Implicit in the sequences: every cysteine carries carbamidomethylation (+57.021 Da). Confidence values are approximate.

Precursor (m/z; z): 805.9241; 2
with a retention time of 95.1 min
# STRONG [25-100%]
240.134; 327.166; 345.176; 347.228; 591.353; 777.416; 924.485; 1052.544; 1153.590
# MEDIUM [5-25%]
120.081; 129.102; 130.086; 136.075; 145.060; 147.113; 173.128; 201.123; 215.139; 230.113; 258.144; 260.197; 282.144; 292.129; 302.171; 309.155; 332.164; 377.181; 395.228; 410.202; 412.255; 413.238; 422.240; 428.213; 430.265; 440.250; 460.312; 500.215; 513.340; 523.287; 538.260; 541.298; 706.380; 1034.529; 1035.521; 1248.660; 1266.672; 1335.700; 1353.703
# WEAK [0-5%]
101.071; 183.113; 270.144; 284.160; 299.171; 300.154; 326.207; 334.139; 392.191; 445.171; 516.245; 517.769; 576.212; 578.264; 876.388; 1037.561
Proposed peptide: GSLSLTQFADMISLK
Conf.: secure
PTMs: none | Mass error: -3.0 ppm | Share of listed intensity explained: 83% | Organism: Homo sapiens
Interpreted peaks:
1153.590 y10
924.485 y8
347.228 y3
327.166 b4-H2O
777.416 y7
240.134 b3-H2O
1052.544 y9
345.176 b4
591.353 y5
1266.672 y11
201.123 int SL
1035.521 y9-NH3
147.113 y1
1353.703 y12
706.380 y6
173.128 int SL-CO
460.312 y4
258.144 b3
440.250 b5-H2O
120.081 imm(F)
230.113 int TQ
129.102 y1-H2O
260.197 y2
130.086 y1-NH3
145.060 b2
1034.529 y9-H2O
541.298 b6-H2O
215.139 int LT
332.164 int MIS
302.171 int SLT
1248.660 y11-H2O
1335.700 y12-H2O
377.181 int TQF
334.139 int FAD
284.160 int SLT-H2O
101.071 imm(Q)
517.769 y9-H2O(2+)
183.113 int SL-H2O

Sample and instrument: Sample species: Homo sapiens. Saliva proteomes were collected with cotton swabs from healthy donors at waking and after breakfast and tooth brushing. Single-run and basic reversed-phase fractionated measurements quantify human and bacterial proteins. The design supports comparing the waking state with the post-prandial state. Sample details: material: saliva; clinical group: healthy; fraction: 7. Spectra were acquired by HCD fragmentation.